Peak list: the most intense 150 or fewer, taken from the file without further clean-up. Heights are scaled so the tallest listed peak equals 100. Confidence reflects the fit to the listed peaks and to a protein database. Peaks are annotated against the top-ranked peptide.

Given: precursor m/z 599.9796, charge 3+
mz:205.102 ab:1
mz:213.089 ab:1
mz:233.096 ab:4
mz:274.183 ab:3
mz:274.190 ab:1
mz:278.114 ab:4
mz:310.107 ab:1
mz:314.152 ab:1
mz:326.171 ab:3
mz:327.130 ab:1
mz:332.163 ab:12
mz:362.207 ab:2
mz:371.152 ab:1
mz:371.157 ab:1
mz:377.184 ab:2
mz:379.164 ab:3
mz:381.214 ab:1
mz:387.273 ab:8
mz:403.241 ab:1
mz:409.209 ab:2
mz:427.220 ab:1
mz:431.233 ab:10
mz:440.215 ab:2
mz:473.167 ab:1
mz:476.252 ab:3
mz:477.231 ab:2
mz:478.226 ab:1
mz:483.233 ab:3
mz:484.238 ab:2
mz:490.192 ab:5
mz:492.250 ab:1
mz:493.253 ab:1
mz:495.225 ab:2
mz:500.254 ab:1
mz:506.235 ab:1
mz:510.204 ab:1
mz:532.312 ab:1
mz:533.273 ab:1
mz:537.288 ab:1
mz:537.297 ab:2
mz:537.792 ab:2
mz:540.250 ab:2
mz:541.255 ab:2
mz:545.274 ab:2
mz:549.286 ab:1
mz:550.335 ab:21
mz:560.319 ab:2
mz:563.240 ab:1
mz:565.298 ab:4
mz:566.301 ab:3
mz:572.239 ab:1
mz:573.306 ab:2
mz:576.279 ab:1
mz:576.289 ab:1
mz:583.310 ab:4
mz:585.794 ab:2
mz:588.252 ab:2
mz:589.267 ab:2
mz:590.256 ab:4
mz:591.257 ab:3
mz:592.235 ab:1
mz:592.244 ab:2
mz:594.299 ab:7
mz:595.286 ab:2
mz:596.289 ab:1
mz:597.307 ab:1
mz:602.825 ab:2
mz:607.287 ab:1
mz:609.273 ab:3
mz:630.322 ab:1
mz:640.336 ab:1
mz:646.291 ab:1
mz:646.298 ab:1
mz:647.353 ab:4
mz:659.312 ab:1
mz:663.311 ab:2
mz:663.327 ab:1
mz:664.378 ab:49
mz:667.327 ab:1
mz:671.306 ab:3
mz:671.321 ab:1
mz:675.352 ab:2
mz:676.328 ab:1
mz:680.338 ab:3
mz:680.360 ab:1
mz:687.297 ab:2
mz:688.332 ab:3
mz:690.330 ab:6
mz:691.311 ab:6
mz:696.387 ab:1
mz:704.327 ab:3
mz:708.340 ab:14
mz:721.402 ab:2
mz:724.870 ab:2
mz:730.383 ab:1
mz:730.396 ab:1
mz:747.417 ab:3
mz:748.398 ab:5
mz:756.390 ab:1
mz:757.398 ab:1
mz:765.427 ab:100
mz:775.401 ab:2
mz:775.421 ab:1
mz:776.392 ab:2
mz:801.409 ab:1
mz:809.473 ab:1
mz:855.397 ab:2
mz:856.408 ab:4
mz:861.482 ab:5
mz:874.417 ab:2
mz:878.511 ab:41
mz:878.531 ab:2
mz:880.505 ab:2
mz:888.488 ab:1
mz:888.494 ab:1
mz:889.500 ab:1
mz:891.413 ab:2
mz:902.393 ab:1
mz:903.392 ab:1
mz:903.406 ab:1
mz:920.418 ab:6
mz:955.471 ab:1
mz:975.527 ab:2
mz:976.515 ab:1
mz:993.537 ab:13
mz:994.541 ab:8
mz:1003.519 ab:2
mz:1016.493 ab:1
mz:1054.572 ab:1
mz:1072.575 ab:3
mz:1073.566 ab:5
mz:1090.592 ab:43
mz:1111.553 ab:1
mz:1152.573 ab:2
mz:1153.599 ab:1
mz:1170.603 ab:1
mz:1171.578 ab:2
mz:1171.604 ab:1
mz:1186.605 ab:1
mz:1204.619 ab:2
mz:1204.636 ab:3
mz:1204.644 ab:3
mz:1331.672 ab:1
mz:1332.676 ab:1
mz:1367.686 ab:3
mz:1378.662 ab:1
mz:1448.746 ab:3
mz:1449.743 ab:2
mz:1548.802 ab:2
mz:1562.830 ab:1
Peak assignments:
y(2) +VR 274.190
y(3) +I 387.273
y(4) +Y 550.335
y(5) +N 664.378
y(6) +T 765.427
y(7) +I 878.511
y(8) +D 993.537
y(9) +P 1090.592
y(10) +N 1204.636
y(10)(2+) 602.825
y(11) +Y 1367.686
b(2) +TM 233.096
b(3) +V 332.163
b(4) +V 431.233
b(5) +Y 594.299
b(6) +N 708.340
b(8) +PD 920.418
y(5)-NH3 647.353
y(6)-H2O 747.417
y(6)-NH3 748.398
y(7)-NH3 861.482
y(8)-H2O 975.527
y(8)-NH3 976.515
y(9)-H2O 1072.575
y(9)-NH3 1073.566
y(9)-NH3(2+) 537.288
y(11)-H2O(2+) 675.352
y(12)-H2O 1448.746
y(13)-NH3 1548.802
b(3)-H2O 314.152
b(5)-H2O 576.289
b(6)-H2O 690.330
b(6)-NH3 691.311
a(2) 205.102
a(4) 403.241
a(5) 566.301
PD internal 213.089
YN internal 278.114
PDI internal 326.171
NPD internal 327.130
VVY internal 362.207
VYN internal 377.184
TNY internal 379.164
PDIT internal 427.220
NPDI internal 440.215
VVYN internal 476.252
YNPD internal 490.192
ITNY internal 492.250
PDITNY internal 704.327
y(8)+i 994.541
y(12)-H2O+i 1449.743
Sequence: TMVVYNPDITNYIVR (confidence 0.99)
Modified residues: none; Calculated mass: 1796.9131 Da; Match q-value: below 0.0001

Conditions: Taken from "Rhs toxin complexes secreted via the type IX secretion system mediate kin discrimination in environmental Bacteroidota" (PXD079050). Sample source (organism): Chryseobacterium nematophagum. Sample conditions: material: culture supernatant (secreted proteins); genotype: wild type; time: overnight culture; extract: TCA precipitation. The peptides come from proteins digested with trypsin. Instrument | timsTOF HT.